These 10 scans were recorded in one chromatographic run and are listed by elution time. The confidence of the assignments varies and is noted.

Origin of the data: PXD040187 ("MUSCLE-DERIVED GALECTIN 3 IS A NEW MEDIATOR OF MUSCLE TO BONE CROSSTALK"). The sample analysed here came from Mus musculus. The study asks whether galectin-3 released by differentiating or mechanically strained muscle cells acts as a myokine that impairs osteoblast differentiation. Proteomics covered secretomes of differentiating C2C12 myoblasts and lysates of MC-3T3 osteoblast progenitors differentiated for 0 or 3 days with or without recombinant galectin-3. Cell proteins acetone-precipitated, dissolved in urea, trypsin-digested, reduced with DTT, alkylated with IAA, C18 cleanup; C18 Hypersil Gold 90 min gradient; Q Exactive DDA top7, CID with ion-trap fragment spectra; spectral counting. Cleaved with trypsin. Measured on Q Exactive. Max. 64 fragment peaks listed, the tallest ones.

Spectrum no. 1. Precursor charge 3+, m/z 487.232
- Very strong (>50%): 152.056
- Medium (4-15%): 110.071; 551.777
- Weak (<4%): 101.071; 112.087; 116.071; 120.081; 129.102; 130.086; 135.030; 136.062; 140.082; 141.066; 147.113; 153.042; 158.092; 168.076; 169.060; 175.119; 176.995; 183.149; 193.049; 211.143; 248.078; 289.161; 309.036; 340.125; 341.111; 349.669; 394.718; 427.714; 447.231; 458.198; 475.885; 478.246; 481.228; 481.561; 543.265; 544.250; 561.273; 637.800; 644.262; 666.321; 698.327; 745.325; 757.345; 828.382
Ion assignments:
175.119	y_1
289.161	y_3
447.231	y_5
561.273	y_6
698.327	y_7
349.669	y_7^2
427.714	y_8^2
478.246	y_9^2
551.777	y_10^2
637.800	y_12^2
543.265	y_6-H2O
544.250	y_6-NH3
168.076	b_2-H2O
169.060	b_2-NH3
340.125	b_4-H2O
341.111	b_4-NH3
745.325	b_7-NH3
101.071	a_1
158.092	a_2
481.228	parent-H2O^3
110.071	imm H
112.087	imm R-NH3
120.081	imm F
481.561	parent-H2O^3 isotope
Sequence: QGGDFTRHNGTGGR
Estimated confidence: secure, 99%
Matched intensity: 25% | From protein: Peptidyl-prolyl cis-trans isomerase A (Ppia, P17742) | Specificity: one end was not made by the enzyme

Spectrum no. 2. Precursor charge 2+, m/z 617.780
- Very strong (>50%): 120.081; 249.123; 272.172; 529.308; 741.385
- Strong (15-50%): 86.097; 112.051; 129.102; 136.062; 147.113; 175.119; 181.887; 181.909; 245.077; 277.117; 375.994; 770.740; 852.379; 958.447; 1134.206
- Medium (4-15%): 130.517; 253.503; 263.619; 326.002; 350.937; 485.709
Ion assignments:
175.119	y_1
272.172	y_2
529.308	y_4
741.385	y_6
958.447	y_8
277.117	b_2
249.123	a_2
120.081	imm F
Sequence: FEGC(cam)PDKEPR
Estimated confidence: secure, 99%
Matched intensity: 56% | From protein: Protein S100-A4 (S100a4, P07091) | Specificity: one end was not made by the enzyme

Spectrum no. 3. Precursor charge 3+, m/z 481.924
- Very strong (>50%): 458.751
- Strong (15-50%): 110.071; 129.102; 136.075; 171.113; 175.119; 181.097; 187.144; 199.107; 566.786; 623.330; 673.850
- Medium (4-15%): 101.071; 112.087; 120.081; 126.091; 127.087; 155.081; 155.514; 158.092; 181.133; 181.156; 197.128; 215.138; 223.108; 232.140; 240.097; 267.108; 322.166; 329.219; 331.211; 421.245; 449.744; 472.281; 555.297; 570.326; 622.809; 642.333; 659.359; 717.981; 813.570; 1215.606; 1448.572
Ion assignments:
175.119	y_1
659.359	y_6
458.751	y_9^2
566.786	y_11^2
623.330	y_12^2
673.850	y_13^2
199.107	b_2
158.092	y_1-NH3
555.297	y_5-NH3
642.333	y_6-NH3
449.744	y_9-H2O^2
181.097	b_2-H2O
171.113	a_2
127.087	int(GP-CO)
155.081	int(GP)
187.144	int(TI-CO)
197.128	int(TI-H2O)
215.138	int(TI)
112.087	imm R-NH3
Sequence: PTITDGSLSGPSRR
Estimated confidence: probable, 90%
Matched intensity: 64% | From protein: Caldesmon 1 (Cald1, E9QA15) | Specificity: one end was not made by the enzyme

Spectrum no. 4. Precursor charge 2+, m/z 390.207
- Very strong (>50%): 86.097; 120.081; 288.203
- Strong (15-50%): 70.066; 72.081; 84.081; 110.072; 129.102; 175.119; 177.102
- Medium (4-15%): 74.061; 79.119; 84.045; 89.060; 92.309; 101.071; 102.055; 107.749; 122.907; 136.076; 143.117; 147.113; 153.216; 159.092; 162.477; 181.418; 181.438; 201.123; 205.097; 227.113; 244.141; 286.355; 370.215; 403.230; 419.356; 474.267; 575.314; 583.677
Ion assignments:
175.119	y_1
288.203	y_2
403.230	y_3
474.267	y_4
575.314	y_5
205.097	b_2
177.102	a_2
74.061	imm T
86.097	imm L/I
120.081	imm F
Sequence: GFTADLR
Estimated confidence: secure, 98%
Matched intensity: 55% | From protein: Elongation factor 2 (Eef2, P58252) | Specificity: one end was not made by the enzyme

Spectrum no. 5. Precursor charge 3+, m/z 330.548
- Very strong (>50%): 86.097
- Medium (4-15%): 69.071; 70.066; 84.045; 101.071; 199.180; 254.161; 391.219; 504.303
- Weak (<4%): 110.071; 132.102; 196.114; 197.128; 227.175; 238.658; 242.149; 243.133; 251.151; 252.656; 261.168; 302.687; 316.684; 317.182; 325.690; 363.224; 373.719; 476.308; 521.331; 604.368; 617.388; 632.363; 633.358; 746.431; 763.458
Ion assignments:
132.102	y_1
763.458	y_6
227.175	b_2
617.388	b_5
242.149	y_2-H2O
243.133	y_2-NH3
746.431	y_6-NH3
373.719	y_6-NH3^2
199.180	a_2
251.151	int(HL)
254.161	int(PR)
391.219	int(PRH)
504.303	int(IPRH)
632.363	int(PRHLQ)
70.066	imm P
84.045	imm Q-NH3
86.097	imm L/I
101.071	imm Q
110.071	imm H
Sequence: IIPRHLQL
Estimated confidence: uncertain, 45%

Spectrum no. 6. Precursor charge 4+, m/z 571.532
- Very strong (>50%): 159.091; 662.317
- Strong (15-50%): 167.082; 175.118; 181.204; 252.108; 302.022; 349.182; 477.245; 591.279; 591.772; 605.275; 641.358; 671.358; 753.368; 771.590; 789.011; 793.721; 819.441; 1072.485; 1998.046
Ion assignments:
175.118	y_1
349.182	y_3
477.245	y_4
662.317	y_6
252.108	b_2
1072.485	b_10
605.275	b_11^2
159.091	imm W
Sequence: HNGPEEASHLHLWIGQQSSR
Estimated confidence: probable, 90%
Matched intensity: 52% | From protein: Macrophage-capping protein (Capg, P24452) | Specificity: one end was not made by the enzyme

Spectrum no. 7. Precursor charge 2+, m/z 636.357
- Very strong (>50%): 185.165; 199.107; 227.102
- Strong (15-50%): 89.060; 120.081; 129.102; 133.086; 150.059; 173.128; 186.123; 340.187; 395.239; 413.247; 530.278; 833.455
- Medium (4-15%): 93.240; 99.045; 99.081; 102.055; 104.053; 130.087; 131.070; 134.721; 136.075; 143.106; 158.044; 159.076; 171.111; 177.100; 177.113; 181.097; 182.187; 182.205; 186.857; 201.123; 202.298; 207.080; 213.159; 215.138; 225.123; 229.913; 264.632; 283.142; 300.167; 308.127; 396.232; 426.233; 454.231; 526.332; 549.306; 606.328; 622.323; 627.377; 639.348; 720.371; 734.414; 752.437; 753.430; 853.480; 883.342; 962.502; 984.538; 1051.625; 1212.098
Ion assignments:
150.059	y_1
207.080	y_2
308.127	y_3
549.306	y_5
606.328	y_6
720.371	y_7
833.455	y_8
962.502	y_9
530.278	y_10^2
213.159	b_2
185.165	a_2
300.167	int(NGK)
340.187	int(IPE)
454.231	int(PELN)
639.348	int(PELNGK)
102.055	imm E
104.053	imm M
Sequence: VIPELNGKLTGM
Estimated confidence: secure, 99%
Matched intensity: 31% | Specificity: one end was not made by the enzyme

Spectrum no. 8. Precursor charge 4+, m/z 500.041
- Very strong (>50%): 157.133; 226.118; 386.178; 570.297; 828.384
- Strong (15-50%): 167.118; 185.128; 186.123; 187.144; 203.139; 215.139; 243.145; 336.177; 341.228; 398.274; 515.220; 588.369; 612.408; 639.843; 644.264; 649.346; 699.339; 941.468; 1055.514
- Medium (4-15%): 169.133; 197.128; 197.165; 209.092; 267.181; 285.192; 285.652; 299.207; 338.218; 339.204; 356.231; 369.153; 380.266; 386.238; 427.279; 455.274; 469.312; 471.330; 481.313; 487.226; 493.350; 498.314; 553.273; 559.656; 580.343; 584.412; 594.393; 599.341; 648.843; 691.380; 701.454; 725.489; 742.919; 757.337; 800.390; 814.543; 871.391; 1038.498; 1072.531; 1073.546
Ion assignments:
588.369	y_5
701.454	y_6
814.543	y_7
648.843	b_12^2
639.843	b_12-H2O^2
649.346	b_12^2 isotope
Sequence: GGLINESLRDQLLVTIQK
Estimated confidence: uncertain, 45%

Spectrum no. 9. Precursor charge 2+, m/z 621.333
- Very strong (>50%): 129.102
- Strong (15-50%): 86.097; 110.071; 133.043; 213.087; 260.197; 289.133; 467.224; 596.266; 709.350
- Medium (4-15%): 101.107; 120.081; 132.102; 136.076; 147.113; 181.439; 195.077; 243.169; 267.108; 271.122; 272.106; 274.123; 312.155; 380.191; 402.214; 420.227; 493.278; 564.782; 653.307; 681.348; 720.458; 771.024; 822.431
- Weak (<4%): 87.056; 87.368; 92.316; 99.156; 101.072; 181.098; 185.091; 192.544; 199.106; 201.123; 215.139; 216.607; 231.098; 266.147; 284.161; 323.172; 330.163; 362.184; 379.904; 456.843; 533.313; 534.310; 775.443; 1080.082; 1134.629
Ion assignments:
147.113	y_1
260.197	y_2
420.227	y_3
533.313	y_4
775.443	y_6
201.123	b_2
330.163	b_3
467.224	b_4
709.350	b_6
822.431	b_7
129.102	y_1-H2O
243.169	y_2-NH3
402.214	y_3-H2O
312.155	b_3-H2O
362.184	int(LEH-H2O)
380.191	int(LEH)
493.278	int(LEHL)
86.097	imm L/I
101.107	imm K
110.071	imm H
133.043	imm C(cam)
Sequence: SLEHLEIC(cam)LK
Estimated confidence: secure, 98%
Matched intensity: 58% | From protein: Uncharacterized protein (Ccdc192, Q9DAG0) | Specificity: one end was not made by the enzyme

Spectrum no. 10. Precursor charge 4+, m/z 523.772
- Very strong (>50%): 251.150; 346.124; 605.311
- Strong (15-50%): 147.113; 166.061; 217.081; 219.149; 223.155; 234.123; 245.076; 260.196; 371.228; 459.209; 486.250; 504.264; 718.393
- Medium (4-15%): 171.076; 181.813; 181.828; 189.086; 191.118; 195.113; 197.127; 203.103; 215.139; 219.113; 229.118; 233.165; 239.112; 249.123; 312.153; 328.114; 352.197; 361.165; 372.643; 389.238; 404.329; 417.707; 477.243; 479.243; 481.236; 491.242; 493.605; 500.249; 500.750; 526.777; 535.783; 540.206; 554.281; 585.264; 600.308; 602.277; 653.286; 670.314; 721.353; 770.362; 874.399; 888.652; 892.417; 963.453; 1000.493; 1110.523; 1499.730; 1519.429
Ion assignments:
147.113	y_1
260.196	y_2
389.238	y_3
504.264	y_4
605.311	y_5
718.393	y_6
251.150	b_2
352.197	b_3
481.236	b_4
653.286	b_6
500.249	b_9^2
371.228	y_3-H2O
486.250	y_4-H2O
417.707	b_8-H2O^2
491.242	b_9-H2O^2
223.155	a_2
189.086	int(TD-CO)
191.118	int(AF-CO)
197.127	int(LT-H2O)
215.139	int(LT)
217.081	int(TD)
219.113	int(AF)
229.118	int(VE)
239.112	int(HT)
245.076	int(DE)
328.114	int(TDE-H2O)
346.124	int(TDE)
459.209	int(LTDE)
500.750	b_9^2 isotope
Sequence: LHTEGDKAFVEFLTDEIK
Estimated confidence: secure, 99%
Matched intensity: 68% | From protein: Complement component 1 Q subcomponent-binding protein, mitochondrial (C1qbp, O35658) | Specificity: one end was not made by the enzyme